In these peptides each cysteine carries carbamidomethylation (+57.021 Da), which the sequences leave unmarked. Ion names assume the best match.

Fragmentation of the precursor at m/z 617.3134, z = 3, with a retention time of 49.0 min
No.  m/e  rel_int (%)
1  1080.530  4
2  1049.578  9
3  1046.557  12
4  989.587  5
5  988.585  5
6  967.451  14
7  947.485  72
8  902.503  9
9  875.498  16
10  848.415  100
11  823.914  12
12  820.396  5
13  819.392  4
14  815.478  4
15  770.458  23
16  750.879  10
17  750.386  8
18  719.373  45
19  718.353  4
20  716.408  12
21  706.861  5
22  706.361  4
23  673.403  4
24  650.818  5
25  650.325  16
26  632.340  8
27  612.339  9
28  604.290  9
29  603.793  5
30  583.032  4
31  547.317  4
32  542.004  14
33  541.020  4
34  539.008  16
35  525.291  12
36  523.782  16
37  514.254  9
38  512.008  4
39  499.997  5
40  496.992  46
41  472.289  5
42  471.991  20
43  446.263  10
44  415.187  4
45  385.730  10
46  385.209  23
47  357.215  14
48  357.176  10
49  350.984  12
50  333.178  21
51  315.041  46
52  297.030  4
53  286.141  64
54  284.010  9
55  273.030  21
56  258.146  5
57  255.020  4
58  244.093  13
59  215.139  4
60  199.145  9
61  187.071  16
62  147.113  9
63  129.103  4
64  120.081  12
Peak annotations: y1 +K (147.113); y3 +GE (333.178); y4 +I (446.263); y5 +W (632.340); y6 +S (719.373); y7 +E (848.415); y8 +V (947.485); y9 +V (1046.557); y9 2+ (523.782); y1-H2O (129.103); y2-H2O (258.146); int ADV (286.141); int ADVV (385.209); immonium F (120.081)
Best hit: [Acetyl]-FNWKADVVESWIGEK - 90%
Mods: acetylation on the N-terminus; Chemical formula: C87H124N20O25; Calculated mass: 1848.9046 Da; Mass error: +7.4 ppm; Explained intensity: 43%; Protein match: Spectrin alpha chain, non-erythrocytic 1 (SPTAN1, Q13813); Organism: Homo sapiens; Observed mass: 1848.918 Da; Order not fixed by the main ion series: F1-D6, G13-E14

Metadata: The sample derives from Homo sapiens. Fragmentation mode: HCD.